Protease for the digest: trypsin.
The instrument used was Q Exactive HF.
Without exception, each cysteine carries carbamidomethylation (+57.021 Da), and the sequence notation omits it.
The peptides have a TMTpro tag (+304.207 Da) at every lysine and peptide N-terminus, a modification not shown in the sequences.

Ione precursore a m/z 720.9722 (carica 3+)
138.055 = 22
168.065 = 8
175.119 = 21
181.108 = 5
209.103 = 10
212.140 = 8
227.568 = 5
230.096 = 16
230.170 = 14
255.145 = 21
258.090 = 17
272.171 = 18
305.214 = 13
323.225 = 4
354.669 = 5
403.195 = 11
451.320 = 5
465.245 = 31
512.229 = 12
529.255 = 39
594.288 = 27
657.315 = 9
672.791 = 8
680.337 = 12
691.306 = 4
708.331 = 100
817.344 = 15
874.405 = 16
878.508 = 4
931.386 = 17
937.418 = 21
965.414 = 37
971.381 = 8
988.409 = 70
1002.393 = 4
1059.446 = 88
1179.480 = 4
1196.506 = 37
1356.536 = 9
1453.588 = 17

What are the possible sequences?
CENPCHAGNCQPCPR - 0.99

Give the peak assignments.
y1 at 175.119, int HA-CO at 181.108, int HA at 209.103, int PC-CO at 230.096, y2-NH3 at 255.145, int PC at 258.090, y2 at 272.171, intact tag at 305.214, b1 at 465.245, y4-NH3 at 512.229, y4 at 529.255, b2 at 594.288, y5 at 657.315, b9²⁺ at 672.791, a3 at 680.337, b3-NH3 at 691.306, b3 at 708.331, y6 at 817.344, y7 at 931.386, a5 at 937.418, b5 at 965.414, y8-NH3 at 971.381, y8 at 988.409, y9 at 1059.446, y10-NH3 at 1179.480, y10 at 1196.506, y11 at 1356.536, y12 at 1453.588

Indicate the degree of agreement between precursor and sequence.
Taking 720.9754 as the calculated m/z, the error equals -4.4 ppm.